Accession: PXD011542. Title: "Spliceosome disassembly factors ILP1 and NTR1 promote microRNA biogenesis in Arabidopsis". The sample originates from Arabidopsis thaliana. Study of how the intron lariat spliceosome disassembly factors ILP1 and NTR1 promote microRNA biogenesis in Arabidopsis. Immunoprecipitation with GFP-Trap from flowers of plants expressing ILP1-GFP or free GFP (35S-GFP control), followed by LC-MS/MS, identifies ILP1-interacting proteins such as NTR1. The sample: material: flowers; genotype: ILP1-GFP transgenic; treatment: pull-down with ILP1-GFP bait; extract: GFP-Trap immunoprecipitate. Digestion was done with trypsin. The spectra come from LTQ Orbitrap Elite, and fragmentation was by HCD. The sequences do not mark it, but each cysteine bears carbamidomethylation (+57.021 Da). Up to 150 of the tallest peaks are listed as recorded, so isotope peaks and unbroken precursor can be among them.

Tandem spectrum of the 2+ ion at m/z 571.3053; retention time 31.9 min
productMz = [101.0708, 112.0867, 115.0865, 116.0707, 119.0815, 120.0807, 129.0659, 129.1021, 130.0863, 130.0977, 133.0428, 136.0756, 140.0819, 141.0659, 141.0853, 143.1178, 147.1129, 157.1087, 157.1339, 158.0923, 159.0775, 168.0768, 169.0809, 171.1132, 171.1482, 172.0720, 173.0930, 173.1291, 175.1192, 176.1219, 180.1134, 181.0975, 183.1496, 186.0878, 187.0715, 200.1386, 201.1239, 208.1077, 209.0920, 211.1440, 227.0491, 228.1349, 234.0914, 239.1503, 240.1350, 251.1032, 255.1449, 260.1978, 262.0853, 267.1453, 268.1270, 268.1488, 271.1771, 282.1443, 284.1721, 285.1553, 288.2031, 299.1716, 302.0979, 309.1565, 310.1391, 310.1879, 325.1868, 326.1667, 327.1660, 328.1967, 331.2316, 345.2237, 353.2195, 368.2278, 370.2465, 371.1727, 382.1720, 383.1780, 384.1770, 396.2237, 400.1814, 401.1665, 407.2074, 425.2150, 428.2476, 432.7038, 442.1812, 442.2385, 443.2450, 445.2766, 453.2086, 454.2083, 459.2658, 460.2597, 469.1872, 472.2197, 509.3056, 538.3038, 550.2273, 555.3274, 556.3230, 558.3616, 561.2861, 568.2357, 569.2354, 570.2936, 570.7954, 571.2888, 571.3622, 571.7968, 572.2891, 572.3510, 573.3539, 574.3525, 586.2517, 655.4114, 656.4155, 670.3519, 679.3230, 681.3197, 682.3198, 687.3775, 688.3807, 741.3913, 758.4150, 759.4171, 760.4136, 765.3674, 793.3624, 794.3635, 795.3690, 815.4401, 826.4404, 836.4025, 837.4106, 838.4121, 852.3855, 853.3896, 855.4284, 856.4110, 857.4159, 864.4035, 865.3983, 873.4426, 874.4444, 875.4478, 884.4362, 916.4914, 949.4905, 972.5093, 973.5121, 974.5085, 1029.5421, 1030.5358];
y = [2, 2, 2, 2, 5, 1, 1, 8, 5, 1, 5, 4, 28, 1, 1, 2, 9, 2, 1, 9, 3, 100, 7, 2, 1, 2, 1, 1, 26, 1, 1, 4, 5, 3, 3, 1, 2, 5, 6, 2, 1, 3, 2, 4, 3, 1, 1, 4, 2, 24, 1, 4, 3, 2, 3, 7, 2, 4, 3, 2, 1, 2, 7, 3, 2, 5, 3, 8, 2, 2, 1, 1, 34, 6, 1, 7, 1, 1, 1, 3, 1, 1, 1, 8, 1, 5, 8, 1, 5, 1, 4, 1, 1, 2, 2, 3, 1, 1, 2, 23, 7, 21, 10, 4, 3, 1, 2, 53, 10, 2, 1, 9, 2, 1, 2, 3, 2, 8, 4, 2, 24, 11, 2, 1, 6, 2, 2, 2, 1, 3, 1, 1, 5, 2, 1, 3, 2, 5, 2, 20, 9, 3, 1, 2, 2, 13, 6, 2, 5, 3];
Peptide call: QPTCPINALK (good)
Chemical formula: C49H84N14O15S
Precursor error: -0.1 ppm
Bond coverage: 8 of 9
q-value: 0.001
Neutral mass: 1140.596 Da
Fragment annotation: 101.0708 (a1); 129.1021 (y1-H2O); 130.0863 (y1-NH3); 133.0428 (immonium C(cam)); 147.1129 (y1); 208.1077 (b2-H2O); 209.0920 (b2-NH3); 260.1978 (y2); 299.1716 (a3); 309.1565 (b3-H2O); 310.1391 (b3-NH3); 327.1660 (b3); 331.2316 (y3); 428.2476 (y4-NH3); 445.2766 (y4); 469.1872 (b4-H2O); 558.3616 (y5); 655.4114 (y6); 656.4155 (y6 13C); 679.3230 (b6-H2O); 793.3624 (b7-H2O); 794.3635 (b7-H2O 13C); 815.4401 (y7); 864.4035 (b8-H2O); 916.4914 (y8)